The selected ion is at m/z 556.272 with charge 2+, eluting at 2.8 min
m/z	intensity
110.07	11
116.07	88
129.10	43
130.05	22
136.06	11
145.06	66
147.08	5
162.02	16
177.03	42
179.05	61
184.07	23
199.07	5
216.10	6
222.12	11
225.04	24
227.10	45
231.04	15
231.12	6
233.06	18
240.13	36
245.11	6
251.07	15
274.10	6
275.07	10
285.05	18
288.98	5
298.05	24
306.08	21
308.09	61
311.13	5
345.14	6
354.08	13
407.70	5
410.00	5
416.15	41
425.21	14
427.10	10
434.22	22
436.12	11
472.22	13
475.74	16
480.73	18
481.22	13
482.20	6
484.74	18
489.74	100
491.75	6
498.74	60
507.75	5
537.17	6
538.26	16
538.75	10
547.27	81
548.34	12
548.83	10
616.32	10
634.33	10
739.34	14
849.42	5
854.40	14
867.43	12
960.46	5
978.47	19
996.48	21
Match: EKEKHSQEP (near certain, 98%)
Modified residues: none
Molecular formula: C46H74N14O18
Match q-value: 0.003
Precursor neutral mass: 1110.529 Da
Peak identities: 489.74 b8-H2O²⁺, 116.07 y1, 547.27 precursor-H2O²⁺, 498.74 b8²⁺, 227.10 y2-H2O, 240.13 b2-H2O, 434.22 b7²⁺, 996.48 b8, 978.47 b8-H2O, 854.40 y7, 425.21 b7-H2O²⁺, 867.43 b7, 110.07 immonium H, 634.33 b5-H2O, 482.20 internal-HSQE, 245.11 y2, 491.75 y8²⁺, 216.10 internal-SQ, 345.14 internal-SQE, 849.42 b7-H2O

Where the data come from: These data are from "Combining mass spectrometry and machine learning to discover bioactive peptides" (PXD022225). Sample origin: Mus musculus. The sample: material: liver; strain: C57BL/KS; genotype: Lepr db/+; health: lean control; time: age 15 weeks. The peptides were analyzed without enzymatic digestion. Fragmentation technique: HCD.